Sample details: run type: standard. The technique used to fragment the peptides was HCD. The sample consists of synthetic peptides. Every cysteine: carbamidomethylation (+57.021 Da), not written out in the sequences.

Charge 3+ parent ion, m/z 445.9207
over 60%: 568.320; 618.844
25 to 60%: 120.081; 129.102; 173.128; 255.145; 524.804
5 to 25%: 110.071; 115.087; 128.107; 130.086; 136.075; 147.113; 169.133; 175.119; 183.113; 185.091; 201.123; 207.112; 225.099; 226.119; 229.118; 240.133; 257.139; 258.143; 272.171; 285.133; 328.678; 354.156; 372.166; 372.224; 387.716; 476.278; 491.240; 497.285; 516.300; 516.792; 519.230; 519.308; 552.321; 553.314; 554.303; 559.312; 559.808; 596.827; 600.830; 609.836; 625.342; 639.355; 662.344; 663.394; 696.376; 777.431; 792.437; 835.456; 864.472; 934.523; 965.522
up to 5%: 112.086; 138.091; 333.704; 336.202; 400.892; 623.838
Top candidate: VTSPVRAAGPQPR
Certainty: 99%
Modifications: none
Molecular formula: C57H98N20O17
Cleavages seen: 10 of 12
Measured neutral mass: 1334.740 Da
Fragment annotation:
- imm R-NH3, 112.086
- a2, 173.128
- y1, 175.119
- b2-H2O, 183.113
- int SP, 185.091
- b2, 201.123
- int PQ, 226.119
- y2-NH3, 255.145
- y2, 272.171
- y9^2, 476.278
- y4, 497.285
- y10^2, 524.804
- int PVRAAG, 552.321
- y5, 554.303
- y11-H2O^2, 559.312
- y11-NH3^2, 559.808
- y11^2, 568.320
- y12-H2O^2, 609.836
- y12^2, 618.844
- y6, 625.342
- y7, 696.376
- y8-NH3, 835.456
- y9-NH3, 934.523